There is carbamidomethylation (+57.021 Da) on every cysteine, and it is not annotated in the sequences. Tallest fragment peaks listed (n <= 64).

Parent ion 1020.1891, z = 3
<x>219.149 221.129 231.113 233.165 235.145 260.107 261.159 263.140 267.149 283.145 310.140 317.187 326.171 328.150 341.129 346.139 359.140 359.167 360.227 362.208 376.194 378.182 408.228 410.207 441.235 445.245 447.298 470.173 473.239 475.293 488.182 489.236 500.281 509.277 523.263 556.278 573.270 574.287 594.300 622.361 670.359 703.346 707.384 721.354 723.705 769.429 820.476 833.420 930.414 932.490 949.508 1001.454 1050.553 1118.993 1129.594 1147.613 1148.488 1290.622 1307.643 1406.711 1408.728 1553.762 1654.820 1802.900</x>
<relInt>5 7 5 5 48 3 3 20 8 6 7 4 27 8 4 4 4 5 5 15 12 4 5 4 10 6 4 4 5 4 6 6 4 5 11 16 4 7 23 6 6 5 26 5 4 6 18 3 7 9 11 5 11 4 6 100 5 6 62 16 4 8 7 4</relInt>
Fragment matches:
233.165 int. LF-CO
235.145 a2
260.107 int. VC
261.159 int. LF
263.140 b2
310.140 int. PTE-H2O
326.171 int. PLD
328.150 int. PTE
341.129 int. CPT-H2O
359.140 int. CPT
359.167 y3-NH3
360.227 int. VLF
362.208 b3
376.194 y3
408.228 int. LFF
441.235 int. PTEI
447.298 a4
473.239 int. PLDF
475.293 b4
488.182 int. CPTE
489.236 int. YPLD
523.263 y4
574.287 int. PLDFT
594.300 y5
622.361 b5
707.384 y6
721.354 int. PLDFTF
769.429 b6
820.476 y7
932.490 b7
949.508 y8
1050.553 y9
1129.594 y10-H2O
1147.613 y10
1290.622 y11-NH3
1307.643 y11
1406.711 y12
1654.820 y14
Putative peptide: YVVLFFYPLDFTFVCPTEIIAFSNR, high
PTMs: only the fixed ones
Chemical formula: C150H212N30O37S
Theoretical neutral mass: 3057.5350 Da
Error: +3.4 ppm
Explained intensity: 79%
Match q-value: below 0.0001
Observed mass: 3057.545 Da
Stretches of unproven order: Y1-V2, P8-F11, T12-F13, S23-R25

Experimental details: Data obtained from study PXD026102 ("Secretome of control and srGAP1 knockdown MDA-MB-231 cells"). Sample from Homo sapiens. The sample: strain: MDA-MB-231; material: conditioned medium (secretome); health: breast cancer; time: 48 h conditioning. Cleavage enzyme: trypsin. Instrument | Q Exactive HF.